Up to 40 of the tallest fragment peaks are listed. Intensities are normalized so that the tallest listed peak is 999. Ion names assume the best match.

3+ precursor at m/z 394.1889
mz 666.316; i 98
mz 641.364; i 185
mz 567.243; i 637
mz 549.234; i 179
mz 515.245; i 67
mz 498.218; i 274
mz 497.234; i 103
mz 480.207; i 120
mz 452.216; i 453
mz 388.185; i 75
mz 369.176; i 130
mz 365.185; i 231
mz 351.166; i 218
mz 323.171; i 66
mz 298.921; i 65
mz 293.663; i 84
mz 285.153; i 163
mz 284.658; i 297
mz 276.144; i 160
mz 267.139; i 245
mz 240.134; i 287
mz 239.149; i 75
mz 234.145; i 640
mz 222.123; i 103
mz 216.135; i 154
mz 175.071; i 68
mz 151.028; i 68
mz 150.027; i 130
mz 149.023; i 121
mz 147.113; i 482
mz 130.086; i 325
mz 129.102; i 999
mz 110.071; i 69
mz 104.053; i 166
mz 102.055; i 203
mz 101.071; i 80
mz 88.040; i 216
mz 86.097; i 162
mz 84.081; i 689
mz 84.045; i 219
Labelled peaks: 147.113 -> y1, 234.145 -> y2, 365.185 -> y3, 452.216 -> y4, 567.243 -> y5, 666.316 -> y6, 515.245 -> b4, 129.102 -> y1-H2O, 130.086 -> y1-NH3, 216.135 -> y2-H2O, 549.234 -> y5-H2O, 239.149 -> b2-H2O, 240.134 -> b2-NH3, 369.176 -> b3-NH3, 497.234 -> b4-H2O, 498.218 -> b4-NH3, 101.071 -> a1, 388.185 -> precursor-H2O+++, 84.045 -> imm(E-H2O), 84.081 -> imm(K-NH3), 88.040 -> imm(D), 102.055 -> imm(E), 104.053 -> imm(M)
Likeliest peptide: QKEEVDSMSK [confident, 99%]
Calculated mass: 1179.5442 Da | Error: +0.6 ppm | Intensity explained: 74% | Organism: Homo sapiens | Precursor neutral mass: 1179.545 Da

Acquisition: The biological material was derived from Homo sapiens. Experimental condition: strain: HEK293T; material: cells (anti-FLAG immunoprecipitate); time: 48 h after transfection. For digestion, trypsin was used. The spectra come from Q Exactive, and fragmentation was by HCD.